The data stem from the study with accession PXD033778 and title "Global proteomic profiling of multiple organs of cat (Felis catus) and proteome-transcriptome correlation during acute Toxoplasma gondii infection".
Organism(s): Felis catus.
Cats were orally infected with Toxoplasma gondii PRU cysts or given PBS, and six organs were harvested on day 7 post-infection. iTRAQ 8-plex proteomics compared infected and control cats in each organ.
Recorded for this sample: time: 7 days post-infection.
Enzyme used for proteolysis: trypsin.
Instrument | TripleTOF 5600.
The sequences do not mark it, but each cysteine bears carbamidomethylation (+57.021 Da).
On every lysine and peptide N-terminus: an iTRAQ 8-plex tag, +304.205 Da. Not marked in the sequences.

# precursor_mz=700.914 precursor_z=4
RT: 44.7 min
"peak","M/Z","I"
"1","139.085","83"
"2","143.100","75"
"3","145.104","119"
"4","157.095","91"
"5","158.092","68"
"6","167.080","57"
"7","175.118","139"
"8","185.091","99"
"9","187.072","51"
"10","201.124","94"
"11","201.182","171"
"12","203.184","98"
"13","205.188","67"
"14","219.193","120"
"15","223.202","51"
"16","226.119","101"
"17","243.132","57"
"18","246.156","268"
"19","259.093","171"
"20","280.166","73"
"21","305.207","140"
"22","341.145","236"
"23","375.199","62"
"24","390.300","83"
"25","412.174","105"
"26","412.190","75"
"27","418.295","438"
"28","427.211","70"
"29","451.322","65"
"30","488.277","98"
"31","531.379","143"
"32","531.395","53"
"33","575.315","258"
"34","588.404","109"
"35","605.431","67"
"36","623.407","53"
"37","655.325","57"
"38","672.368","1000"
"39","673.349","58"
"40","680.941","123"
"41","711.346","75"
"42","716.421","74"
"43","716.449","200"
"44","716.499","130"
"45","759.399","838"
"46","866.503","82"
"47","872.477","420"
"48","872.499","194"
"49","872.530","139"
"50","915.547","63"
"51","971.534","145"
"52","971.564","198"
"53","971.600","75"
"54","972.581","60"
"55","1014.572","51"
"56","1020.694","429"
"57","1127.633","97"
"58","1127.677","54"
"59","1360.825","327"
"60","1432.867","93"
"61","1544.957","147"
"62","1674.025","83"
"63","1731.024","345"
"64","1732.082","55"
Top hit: LLGKPQDALEGVVLSPSLEAR (prob. 0.99)
Modifications: only the fixed ones; Theoretical neutral mass: 2799.6320 Da; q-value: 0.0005; Protein match: AAA+ ATPase domain-containing protein (ATAD3A, A0ABI7YH97); Species: Felis catus; Order not fixed by the main ion series: P5-Q6
Assignments:
157.095 internal GV
158.092 y1-17
167.080 internal SP-18
175.118 y1
185.091 internal SP
187.072 internal DA
201.124 internal LS
226.119 internal PQ
243.132 internal LE
246.156 y2
341.145 internal PQD
375.199 y3
390.300 a1
418.295 b1
488.277 y4
531.379 b2
575.315 y5
588.404 b3
623.407 b6^2
672.368 y6
716.449 b8^2
759.399 y7
872.477 y8
915.547 b12^2
971.564 y9
1020.694 b4
1127.633 y11
1360.825 b7
1544.957 b9
1674.025 b10
1731.024 b11